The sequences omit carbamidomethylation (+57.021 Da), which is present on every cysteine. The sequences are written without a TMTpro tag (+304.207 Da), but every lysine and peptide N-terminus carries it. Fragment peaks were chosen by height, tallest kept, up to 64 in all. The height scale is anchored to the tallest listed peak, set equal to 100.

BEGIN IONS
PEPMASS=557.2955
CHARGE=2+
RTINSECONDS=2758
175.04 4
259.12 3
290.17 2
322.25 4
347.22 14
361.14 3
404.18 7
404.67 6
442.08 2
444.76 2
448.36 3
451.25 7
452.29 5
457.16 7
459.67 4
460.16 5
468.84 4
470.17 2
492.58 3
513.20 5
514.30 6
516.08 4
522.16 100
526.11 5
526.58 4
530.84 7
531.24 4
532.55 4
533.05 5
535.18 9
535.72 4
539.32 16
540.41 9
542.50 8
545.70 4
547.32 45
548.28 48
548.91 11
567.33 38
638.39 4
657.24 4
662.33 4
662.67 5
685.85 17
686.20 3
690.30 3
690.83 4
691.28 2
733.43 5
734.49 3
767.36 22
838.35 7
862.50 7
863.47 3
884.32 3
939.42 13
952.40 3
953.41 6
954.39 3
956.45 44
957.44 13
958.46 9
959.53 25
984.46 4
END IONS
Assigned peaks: 175.04: y1, 347.22: y3, 547.32: y5, 662.33: y6, 452.29: b1, 567.33: b2, 638.39: b3, 767.36: b4, 838.35: b5, 939.42: b6, 259.12: y2-NH3, 539.32: a2, 548.28: prec-H2O²⁺
Peptide call: FDAEATR
Posterior probability: 99%
Elemental formula: C42[13C]7H77N11[15N]2O16
Calculated mass: 1112.5787 Da
Intensity explained: 35%
Cleavages seen: 6 of 6
From protein: DUF3291 domain-containing protein (KY5_6756, A0A291QJX6)
Position in protein: 123-129
Taxon: Streptomyces formicae
Precursor neutral mass: 1112.576 Da

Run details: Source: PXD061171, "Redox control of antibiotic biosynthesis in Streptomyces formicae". The biological material was derived from Streptomyces formicae. The sample: material: whole-cell biomass; medium: SFM agar; time: 5 days growth. The sample was digested using trypsin. Instrument used: Orbitrap Eclipse. Fragmentation used: CID. Fragment tolerance: 0.5 m/z.